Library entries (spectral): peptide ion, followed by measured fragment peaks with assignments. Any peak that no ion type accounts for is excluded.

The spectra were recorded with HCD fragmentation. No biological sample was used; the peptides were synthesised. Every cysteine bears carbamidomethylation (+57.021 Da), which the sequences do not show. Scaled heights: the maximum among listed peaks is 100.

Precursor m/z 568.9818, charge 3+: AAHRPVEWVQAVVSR
321.187:9.57 y6-H2O++
330.195:16.26 y6++
361.219:18.37 y3+
379.729:14.11 y7++
381.207:12.95 b7++
460.296:26.75 y4+
472.772:7.08 y8++
474.246:57.30 b8++
521.621:30.37 y13+++
523.781:100.00 b9++
531.327:50.29 y5+
562.972:22.04 prec-H2O+++
563.308:50.49 prec-NH3+++
587.810:70.33 b10++
623.330:44.07 b11++
635.349:6.47 y11++
659.384:96.20 y6+
672.863:16.01 b12++
713.395:10.58 y12++
758.456:11.67 y7+
761.407:12.09 b7+
781.927:9.87 y13++
947.482:20.15 b8+
1046.559:16.22 b9+
Confidence: 99%

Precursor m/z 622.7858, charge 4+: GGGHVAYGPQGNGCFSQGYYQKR
136.076:8.86 imm Y
226.119:12.79 PQ internal
283.142:7.86 GPQ internal
398.692:12.53 b9++
462.720:16.60 b10++
479.239:12.75 b6+
491.232:6.10 b11++
588.796:10.63 y9++
594.324:5.47 y4+
597.272:50.99 y15+++
614.305:18.91 a7+
616.291:12.59 y16+++
618.532:24.78 prec-NH3++++
618.786:22.69 prec-NH3++++ iso1
642.296:20.54 b7+
697.318:32.28 y11++
699.322:68.52 b8+
745.836:5.40 y12-NH3++
754.340:26.04 y12++
774.344:23.70 y13-NH3++
782.851:100.00 y13++
814.427:11.10 y6+
838.372:30.14 y14-NH3++
846.890:13.47 y14++
886.907:7.35 y15-NH3++
895.417:7.05 y15++
1029.504:6.19 y8+
Confidence: 99%

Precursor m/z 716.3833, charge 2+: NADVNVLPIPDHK
129.102:1.46 y1-H2O+
147.113:3.13 y1+
158.093:5.24 a2+
186.087:23.81 b2+
266.162:1.74 y2-H2O+
283.103:1.36 b3-H2O+
284.172:10.73 y2+
301.114:24.15 b3+
313.187:1.93 VNV internal
372.188:6.11 a4+
399.200:1.48 y3+
400.183:24.86 b4+
478.236:3.50 y4-H2O+
496.252:59.41 y4+
514.226:12.88 b5+
566.332:8.87 y10++
585.301:3.95 a6+
596.267:13.53 b6-NH3+
609.334:2.04 y5+
613.294:47.70 b6+
623.843:18.38 y11++
659.363:6.09 y12++
688.382:4.38 y6-H2O+
698.387:3.84 a7+
706.388:100.00 y6+
707.873:52.87 prec-NH3++
709.353:23.55 b7-NH3+
726.378:34.55 b7+
801.464:2.78 y7-H2O+
819.473:59.21 y7+
823.432:2.71 b8+
918.542:16.23 y8+
936.517:17.21 b9+
1032.585:41.89 y9+
1131.656:11.17 y10+
1148.590:2.06 b11+
1246.682:9.14 y11+
1285.644:2.90 b12+
Confidence: 99%